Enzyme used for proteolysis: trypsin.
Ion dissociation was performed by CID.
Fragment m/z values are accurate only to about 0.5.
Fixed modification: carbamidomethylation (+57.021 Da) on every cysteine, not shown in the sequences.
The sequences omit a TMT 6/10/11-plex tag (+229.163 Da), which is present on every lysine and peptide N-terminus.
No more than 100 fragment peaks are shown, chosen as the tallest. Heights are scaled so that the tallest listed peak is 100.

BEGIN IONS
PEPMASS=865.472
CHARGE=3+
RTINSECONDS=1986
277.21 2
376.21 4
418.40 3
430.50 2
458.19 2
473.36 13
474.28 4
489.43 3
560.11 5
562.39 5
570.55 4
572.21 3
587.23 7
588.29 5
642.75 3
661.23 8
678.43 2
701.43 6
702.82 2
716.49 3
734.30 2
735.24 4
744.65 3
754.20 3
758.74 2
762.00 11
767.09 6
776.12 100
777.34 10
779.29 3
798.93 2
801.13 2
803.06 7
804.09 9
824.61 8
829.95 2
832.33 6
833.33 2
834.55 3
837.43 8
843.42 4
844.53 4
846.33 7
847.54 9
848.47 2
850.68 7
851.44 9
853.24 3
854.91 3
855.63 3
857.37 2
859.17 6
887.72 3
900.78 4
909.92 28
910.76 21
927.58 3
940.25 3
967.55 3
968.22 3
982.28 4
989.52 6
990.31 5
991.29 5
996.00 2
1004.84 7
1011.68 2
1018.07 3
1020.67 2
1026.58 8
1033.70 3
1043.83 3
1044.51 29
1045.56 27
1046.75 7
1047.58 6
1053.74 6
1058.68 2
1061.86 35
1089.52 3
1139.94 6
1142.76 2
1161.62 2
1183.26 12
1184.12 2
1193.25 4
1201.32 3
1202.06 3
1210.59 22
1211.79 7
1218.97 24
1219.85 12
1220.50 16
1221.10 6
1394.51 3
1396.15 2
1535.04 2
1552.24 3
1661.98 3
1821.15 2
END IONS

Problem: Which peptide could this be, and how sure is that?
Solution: STAATDVNGFKPSGSENPK
Assignment confidence: near certain, 99%
Next best: none found

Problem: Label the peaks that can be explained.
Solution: 776.12 [b11 2+ or b6], 1061.86 [b17 2+], 1044.51 [y8], 909.92 [y13 2+], 473.36 [y2], 851.44 [y12-H2O 2+], 847.54 [a7], 661.23 [b5], 824.61 [b12 2+], 587.23 [y3], 701.43 [y9 2+], 989.52 [b8], 560.11 [b4], 376.21 [y1], 716.49 [y4], 967.55 [y14 2+], 1018.07 [y15 2+], 857.37 [b7-H2O]

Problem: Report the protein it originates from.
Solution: OTU domain-containing protein 4 (Otud4, B2RRE7, Mus musculus), residues 213 to 231.

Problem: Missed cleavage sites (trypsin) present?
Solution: None were missed.

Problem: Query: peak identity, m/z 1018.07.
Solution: Peak at m/z 1018.07, assigned y15 2+: the last 15 residues (TDVNGFKPSGSENPK), charge 2+.

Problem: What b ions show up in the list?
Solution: b4, b5, b8, b12 and b17.